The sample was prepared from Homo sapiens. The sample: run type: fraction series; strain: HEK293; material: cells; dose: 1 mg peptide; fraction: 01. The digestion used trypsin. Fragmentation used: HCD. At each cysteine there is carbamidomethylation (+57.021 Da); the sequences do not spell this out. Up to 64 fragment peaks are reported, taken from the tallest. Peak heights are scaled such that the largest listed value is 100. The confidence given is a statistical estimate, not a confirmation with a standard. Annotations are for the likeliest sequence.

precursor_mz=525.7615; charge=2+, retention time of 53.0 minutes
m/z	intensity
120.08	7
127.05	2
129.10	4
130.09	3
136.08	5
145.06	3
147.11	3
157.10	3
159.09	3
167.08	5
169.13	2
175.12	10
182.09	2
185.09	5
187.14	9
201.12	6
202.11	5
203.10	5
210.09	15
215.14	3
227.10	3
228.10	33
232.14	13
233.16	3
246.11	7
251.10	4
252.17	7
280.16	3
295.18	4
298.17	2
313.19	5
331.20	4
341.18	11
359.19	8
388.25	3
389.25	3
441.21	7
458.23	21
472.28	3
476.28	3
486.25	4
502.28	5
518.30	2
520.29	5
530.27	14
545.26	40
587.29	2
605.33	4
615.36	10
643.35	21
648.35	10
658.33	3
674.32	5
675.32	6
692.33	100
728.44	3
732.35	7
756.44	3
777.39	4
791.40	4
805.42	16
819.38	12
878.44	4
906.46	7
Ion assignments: y_1 +R 175.12, y_2 +G 232.14, y_4 +PE 458.23, y_5 +S 545.26, y_6 +F 692.33, y_7 +I 805.42, y_8 +T 906.46, b_1 +[+43.0058]-T 145.06, b_2 +T 246.11, b_3 +I 359.19, b_7 819.38, y_4-NH3 441.21, y_6-H2O 674.32, b_2-H2O 228.10, b_3-H2O 341.18, a_3 331.20, int. SP-CO 157.10, int. SP-H2O 167.08, int. SP 185.09, int. TI-CO 187.14, int. TI 215.14, int. PE 227.10, immonium F 120.08
Rank 1: [+43.0058]-TTIFSPEGR - 0.99
Mods: carbamylation on the N-terminus
Formula: C45H71N13O16
Error: -5.4 ppm
Matched intensity: 61%
Organism: Homo sapiens
Measured neutral mass: 1049.508 Da
Order not fixed by the main ion series: P6-E7